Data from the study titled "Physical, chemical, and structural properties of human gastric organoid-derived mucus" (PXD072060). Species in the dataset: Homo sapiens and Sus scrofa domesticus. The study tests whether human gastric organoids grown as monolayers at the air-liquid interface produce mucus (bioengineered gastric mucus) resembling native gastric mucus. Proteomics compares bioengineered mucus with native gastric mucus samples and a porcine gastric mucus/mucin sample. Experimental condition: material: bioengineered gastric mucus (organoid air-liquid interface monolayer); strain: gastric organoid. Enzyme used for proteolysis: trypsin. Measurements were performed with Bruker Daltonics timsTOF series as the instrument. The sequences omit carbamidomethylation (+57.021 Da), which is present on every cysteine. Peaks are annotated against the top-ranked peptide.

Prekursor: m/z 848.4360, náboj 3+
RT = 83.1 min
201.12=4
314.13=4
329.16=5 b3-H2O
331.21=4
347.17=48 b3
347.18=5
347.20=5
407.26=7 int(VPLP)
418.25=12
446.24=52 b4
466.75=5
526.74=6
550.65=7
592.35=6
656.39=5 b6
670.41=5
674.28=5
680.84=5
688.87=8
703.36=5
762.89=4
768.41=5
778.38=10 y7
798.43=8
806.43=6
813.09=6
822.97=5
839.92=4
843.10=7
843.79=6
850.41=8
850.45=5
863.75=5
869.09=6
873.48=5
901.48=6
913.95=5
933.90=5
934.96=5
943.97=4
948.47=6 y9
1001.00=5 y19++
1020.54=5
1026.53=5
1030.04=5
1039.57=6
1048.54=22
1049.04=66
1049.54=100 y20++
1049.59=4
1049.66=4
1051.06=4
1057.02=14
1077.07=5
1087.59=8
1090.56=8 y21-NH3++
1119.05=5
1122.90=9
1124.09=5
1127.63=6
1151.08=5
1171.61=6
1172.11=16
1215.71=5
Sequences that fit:
#1 AQFVPLPVSVSVEFAVAATDCIAK + an aluminium ion in place of three protons (+23.958 Da) (site open): 25%